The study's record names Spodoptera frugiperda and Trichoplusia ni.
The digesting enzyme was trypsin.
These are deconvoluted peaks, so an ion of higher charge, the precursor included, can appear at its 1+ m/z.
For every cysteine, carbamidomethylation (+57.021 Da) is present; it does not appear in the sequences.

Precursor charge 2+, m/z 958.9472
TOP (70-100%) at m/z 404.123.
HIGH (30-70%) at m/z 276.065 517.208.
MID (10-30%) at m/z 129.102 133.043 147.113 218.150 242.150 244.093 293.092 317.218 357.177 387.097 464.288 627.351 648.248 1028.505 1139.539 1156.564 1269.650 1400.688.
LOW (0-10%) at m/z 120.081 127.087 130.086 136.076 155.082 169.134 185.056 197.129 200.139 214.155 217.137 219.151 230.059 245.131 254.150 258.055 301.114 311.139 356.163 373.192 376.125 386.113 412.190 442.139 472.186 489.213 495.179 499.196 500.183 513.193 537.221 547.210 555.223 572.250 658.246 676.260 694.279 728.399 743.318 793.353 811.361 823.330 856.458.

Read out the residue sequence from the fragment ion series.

Neutral mass 1915.880 Da (precursor m/z 958.9472, 2+).

Here is the y series, read from the C-terminus and starting from water plus a proton (19.018):
y1 147.113: +128.095 = K
y2 218.150: +71.037 = A
y3 317.218: +99.068 = V
y4 464.288: +147.070 = F
y5 627.351: +163.063 = Y
y6 728.399: +101.048 = T
y7 856.458: +128.059 = Q
y9 1028.505: +172.047 = possibly D + G (order not shown)
y10 1156.564: +128.059 = Q
y11 1269.650: +113.086 = L/I
y12 1400.688: +131.038 = M
Remainder from the last y ion to MH+: 516.20 = a gap, not read here

b ladder, read from the N-terminal end, beginning with a proton (1.007):
b2 276.065: +275.058 = possibly C(+57.02) + D (order not shown)
b3 404.123: +128.058 = Q
b4 517.208: +113.085 = L/I
b5 648.248: +131.040 = M

Result: <gap 275.058>QLMLQ<gap 172.047>QTYFVAK, incomplete where a mass is shown. Mass does not tell L from I, so L stands for either.

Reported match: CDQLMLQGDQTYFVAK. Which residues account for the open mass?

C[Carbamidomethyl]D accounts for the 275.058 gap (calc. 275.058).
GD accounts for the 172.047 gap (calc. 172.048).
Calculated mass 1915.881 Da; observed 1915.880 Da.

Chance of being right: 99%
Labelled peaks: 404.123 -> b3; 517.208 -> b4; 276.065 -> b2; 218.150 -> y2; 1028.505 -> y9; 464.288 -> y4; 1269.650 -> y11; 133.043 -> a1; 147.113 -> y1; 317.218 -> y3; 1400.688 -> y12; 627.351 -> y5; 129.102 -> y1-H2O; 1139.539 -> y10-NH3; 357.177 -> int DQL; 648.248 -> b5; 1156.564 -> y10; 244.093 -> int DQ; 242.150 -> int QL; 387.097 -> b3-NH3; 489.213 -> a4; 500.183 -> b4-NH3; 856.458 -> y7; 120.081 -> imm(F); 136.076 -> imm(Y); 386.113 -> b3-H2O; 373.192 -> int QLM; 130.086 -> y1-NH3; 245.131 -> int LM; 728.399 -> y6; 217.137 -> int LM-CO; 200.139 -> y2-H2O; 499.196 -> b4-H2O; 214.155 -> int QL-CO; 412.190 -> int TYF; 301.114 -> int QGD; 258.055 -> b2-H2O; 376.125 -> a3; 311.139 -> int YF; 743.318 -> b6-H2O